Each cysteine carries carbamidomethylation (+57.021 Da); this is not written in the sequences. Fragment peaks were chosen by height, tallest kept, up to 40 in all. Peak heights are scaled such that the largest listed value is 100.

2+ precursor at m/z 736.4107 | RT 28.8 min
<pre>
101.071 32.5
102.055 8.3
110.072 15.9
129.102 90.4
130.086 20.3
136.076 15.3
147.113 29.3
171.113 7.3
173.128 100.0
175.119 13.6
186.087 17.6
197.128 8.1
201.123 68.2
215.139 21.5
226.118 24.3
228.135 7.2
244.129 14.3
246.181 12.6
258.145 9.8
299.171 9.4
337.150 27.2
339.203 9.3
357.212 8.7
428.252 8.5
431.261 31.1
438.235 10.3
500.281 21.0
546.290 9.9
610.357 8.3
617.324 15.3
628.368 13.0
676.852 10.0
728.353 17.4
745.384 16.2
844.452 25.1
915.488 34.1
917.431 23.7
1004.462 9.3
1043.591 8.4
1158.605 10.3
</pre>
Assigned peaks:
Q immonium: 101.071
y1-H2O: 129.102
y1-NH3: 130.086
y1: 147.113
internal-AV: 171.113
a2: 173.128
internal-GQ: 186.087
b2: 201.123
internal-VQ: 228.135
internal-DK: 244.129
y2: 246.181
internal-AVQ: 299.171
y3-NH3: 357.212
b8++: 428.252
y4: 431.261
y5: 546.290
b6-H2O: 610.357
y6: 617.324
b6: 628.368
y7-NH3: 728.353
y7: 745.384
y8: 844.452
y9: 915.488
y10: 1043.591
y11: 1158.605
Top candidate: TVLDKAVQADGQVK
Probability correct: 0.99
Monoisotopic mass: 1470.8042 Da
Explained intensity: 73%
Backbone bonds with an ion: 11 of 13
Protein match: Programmed cell death 6-interacting protein (PDCD6IP, Q8WUM4)

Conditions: Source organism: Homo sapiens. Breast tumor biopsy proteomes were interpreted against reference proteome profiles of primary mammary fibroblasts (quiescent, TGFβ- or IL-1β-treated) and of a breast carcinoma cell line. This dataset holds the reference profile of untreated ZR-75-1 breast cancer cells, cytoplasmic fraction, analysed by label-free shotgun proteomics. The protein sample was treated with trypsin for digestion. Spectra were acquired by HCD fragmentation.